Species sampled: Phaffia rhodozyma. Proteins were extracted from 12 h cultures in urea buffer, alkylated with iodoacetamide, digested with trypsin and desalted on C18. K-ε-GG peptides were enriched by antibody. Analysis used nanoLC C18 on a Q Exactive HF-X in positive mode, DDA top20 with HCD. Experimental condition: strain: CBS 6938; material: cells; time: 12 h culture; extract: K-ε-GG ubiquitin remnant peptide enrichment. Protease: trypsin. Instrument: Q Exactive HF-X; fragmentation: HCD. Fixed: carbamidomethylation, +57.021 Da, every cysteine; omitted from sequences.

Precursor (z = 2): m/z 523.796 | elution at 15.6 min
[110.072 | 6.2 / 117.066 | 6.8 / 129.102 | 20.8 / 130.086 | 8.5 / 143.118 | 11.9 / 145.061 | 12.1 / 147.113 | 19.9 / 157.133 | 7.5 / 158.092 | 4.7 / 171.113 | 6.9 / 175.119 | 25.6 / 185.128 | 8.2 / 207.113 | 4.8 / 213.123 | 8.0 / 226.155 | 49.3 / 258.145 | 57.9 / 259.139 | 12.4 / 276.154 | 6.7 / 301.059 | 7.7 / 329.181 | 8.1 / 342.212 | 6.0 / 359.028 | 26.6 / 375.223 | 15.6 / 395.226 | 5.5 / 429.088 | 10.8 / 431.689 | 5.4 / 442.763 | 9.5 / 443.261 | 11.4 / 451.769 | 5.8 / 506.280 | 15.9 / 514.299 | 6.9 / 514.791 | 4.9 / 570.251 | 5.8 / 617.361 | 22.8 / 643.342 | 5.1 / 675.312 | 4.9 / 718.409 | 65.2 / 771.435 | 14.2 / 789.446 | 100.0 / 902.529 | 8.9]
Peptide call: SGLATK[+114.0429]VEK - 99%
Chemical formula: C44H79N13O16
Calculated monoisotopic mass: 1045.5768 Da
Explained intensity: 70%
From protein: 40S ribosomal protein S24 (A0A0F7SHV2)
Protein positions: 103-111
Organism: Phaffia rhodozyma
Measured neutral mass: 1045.577 Da
Order not fixed by the main ion series: S1-G2
Identified fragments: 117.066 a2, 129.102 y1-H2O, 130.086 y1-NH3, 143.118 internal GL-CO, 145.061 b2, 147.113 y1, 157.133 internal LA-CO, 171.113 internal GL, 185.128 internal LA, 258.145 b3, 276.154 y2, 329.181 b4, 342.212 internal K[+114.0429]V, 375.223 y3, 395.226 y6++, 442.763 y7-H2O++, 443.261 internal TK[+114.0429]V, 451.769 y7++, 514.299 internal ATK[+114.0429]V, 514.791 p-H2O++, 617.361 y4, 718.409 y5, 771.435 b7, 789.446 y6, 902.529 y7